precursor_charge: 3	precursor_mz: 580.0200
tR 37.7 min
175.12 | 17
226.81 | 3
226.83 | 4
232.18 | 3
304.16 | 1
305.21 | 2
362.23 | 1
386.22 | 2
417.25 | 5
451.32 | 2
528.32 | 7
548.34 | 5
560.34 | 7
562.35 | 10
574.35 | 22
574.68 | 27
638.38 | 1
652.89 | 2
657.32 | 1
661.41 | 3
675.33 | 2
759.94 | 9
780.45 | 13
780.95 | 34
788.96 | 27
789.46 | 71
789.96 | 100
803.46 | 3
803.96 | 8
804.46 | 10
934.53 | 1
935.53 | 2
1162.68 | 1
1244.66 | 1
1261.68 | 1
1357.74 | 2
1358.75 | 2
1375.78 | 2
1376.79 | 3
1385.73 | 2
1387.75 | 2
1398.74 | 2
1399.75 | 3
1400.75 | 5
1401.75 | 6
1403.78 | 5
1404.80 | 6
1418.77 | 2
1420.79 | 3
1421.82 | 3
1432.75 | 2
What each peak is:
- y1 +R, 175.12
- y2 +E, 304.16
- y3 +I, 417.25
- y5 +EE, 675.33
- b1 +(+304.21)-G, 362.23
- b6²⁺, 661.41
- y5-H2O, 657.32
- b6-NH3²⁺, 652.89
- precursor-NH3³⁺, 574.35
- intact tag, 305.21
- precursor-NH3³⁺+i, 574.68
Assignment: (+304.21)-GIK(+304.21)REEIER
How sure: fairly confident, 90%
PTMs: a TMTpro tag on the N-terminus and a TMTpro tag on K3
Chemical formula: C63[13C]14H134N18[15N]4O22
Calculated mass: 1737.0394 Da
Error: -0.7 ppm
Intensity explained: 18%
Backbone bonds with an ion: 5 of 8
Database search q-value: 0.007
Neutral mass: 1737.038 Da
Order not shown by the fragments: I2-R4

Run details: enzyme=trypsin. Instrument | Orbitrap Fusion Lumos.